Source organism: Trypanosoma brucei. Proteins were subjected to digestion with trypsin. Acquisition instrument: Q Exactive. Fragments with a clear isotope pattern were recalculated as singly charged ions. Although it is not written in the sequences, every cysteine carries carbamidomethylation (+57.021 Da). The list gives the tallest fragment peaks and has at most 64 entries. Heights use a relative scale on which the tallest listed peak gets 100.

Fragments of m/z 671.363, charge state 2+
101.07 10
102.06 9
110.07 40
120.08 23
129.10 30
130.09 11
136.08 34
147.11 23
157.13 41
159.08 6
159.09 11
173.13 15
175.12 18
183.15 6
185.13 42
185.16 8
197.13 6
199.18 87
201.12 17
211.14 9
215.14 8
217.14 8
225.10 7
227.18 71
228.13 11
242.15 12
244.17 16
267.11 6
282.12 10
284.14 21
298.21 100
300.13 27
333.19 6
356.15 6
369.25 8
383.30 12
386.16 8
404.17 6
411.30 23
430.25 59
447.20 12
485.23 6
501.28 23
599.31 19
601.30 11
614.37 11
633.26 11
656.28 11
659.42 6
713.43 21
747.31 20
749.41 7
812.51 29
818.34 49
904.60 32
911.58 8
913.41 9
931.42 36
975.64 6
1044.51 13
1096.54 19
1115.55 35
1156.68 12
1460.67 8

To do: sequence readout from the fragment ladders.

Taking the precursor at m/z 671.363 with its charge of 2+, we get a neutral mass of 1340.711 Da.

Beginning at water plus a proton (19.018), read the y ions from the C-terminus:
y ion 300.13: +281.11 = a gap (residues unknown)
y ion 447.20: +147.07 = F
y ion 633.26: +186.06 = possibly W, or A + D, or E + G
y ion 747.31: +114.05 = N
y ion 818.34: +71.03 = A
y ion 931.42: +113.08 = L/I
y ion 1044.51: +113.09 = L/I
y ion 1115.55: +71.04 = A
From: last y ion; to: whole peptide (MH+); difference: 226.17 = tentatively L/I + L/I

b series, reading in from the N-terminus, initial value a proton (1.007):
b2 227.18: +226.17 = tentatively L/I + L/I
b3 298.21: +71.03 = A
b4 411.30: +113.09 = L/I

Result: [226.17]ALLAN[186.06]F[281.11], incomplete where a mass is shown. L stands for leucine or isoleucine, which have the same mass.

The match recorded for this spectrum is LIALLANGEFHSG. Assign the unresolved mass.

226.17 Da is LI, whose residues add up to 226.168.
186.06 Da is GE, whose residues add up to 186.064.
281.11 Da is HSG, whose residues add up to 281.112.
Calculated mass 1340.709 Da; observed 1340.711 Da.

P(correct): 99%
Fragment assignments: {"102.06": "immonium E", "110.07": "immonium H", "120.08": "immonium F", "157.13": "internal-IA-CO", "185.13": "internal-IA", "199.18": "a2", "225.10": "internal-HS", "227.18": "b2", "282.12": "y3-H2O", "298.21": "b3", "300.13": "y3", "369.25": "internal-ALLA", "383.30": "a4", "411.30": "b4", "447.20": "y4", "633.26": "y6", "747.31": "y7", "818.34": "y8", "913.41": "y9-H2O", "931.42": "y9", "1044.51": "y10", "1115.55": "y11"}